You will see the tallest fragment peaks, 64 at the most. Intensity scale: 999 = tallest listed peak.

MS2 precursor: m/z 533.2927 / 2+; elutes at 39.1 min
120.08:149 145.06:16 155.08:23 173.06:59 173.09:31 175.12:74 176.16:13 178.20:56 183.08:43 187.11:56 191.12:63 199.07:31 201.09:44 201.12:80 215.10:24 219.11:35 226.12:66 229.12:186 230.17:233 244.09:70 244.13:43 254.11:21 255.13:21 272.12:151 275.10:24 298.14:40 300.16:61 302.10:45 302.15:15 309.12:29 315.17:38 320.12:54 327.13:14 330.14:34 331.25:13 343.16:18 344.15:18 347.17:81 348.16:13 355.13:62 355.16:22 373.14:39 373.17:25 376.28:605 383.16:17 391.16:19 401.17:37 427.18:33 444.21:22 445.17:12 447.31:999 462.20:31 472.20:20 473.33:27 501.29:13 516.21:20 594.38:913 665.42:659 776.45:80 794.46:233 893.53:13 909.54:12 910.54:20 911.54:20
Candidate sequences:
1. GDVEAFAK[TMT6plex] (99%)
Mods: a TMT 6/10/11-plex tag on K8; Formula: C45[13C]4H77N10[15N]O15; Theoretical neutral mass: 1064.5705 Da; Intensity explained: 82%; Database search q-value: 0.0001; Precursor neutral mass: 1064.571 Da; Order not shown by the fragments: G1-D2
Fragment ions: 376.28 [y1], 447.31 [y2], 594.38 [y3], 665.42 [y4], 794.46 [y5], 893.53 [y6], 173.06 [b2], 272.12 [b3], 401.17 [b4], 472.20 [b5], 776.45 [y5-18], 254.11 [b3-18], 383.16 [b4-18], 145.06 [a2], 244.13 [a3], 373.17 [a4], 444.21 [a5], 173.09 [internal EA-28], 183.08 [internal EA-18], 187.11 [internal DV-28], 191.12 [internal AF-28], 201.09 [internal EA], 201.12 [internal VE-28], 215.10 [internal DV], 219.11 [internal AF], 229.12 [internal VE], 300.16 [internal VEA], 330.14 [internal EAF-18], 344.15 [internal DVE], 348.16 [internal EAF], 120.08 [immonium F], 230.17 [intact tag]

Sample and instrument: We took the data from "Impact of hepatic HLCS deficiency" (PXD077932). Origin (species): Mus musculus. Sample details: run type: fraction series; material: liver; genotype: Hlcs floxed; time: 24 h fasted; tmt mix: eGFP-injected control and iCre-injected Hlcs liver knockout; fraction: 8. Peptides were produced with trypsin as the protease. Which instrument and fragmentation? Orbitrap Fusion Lumos and HCD.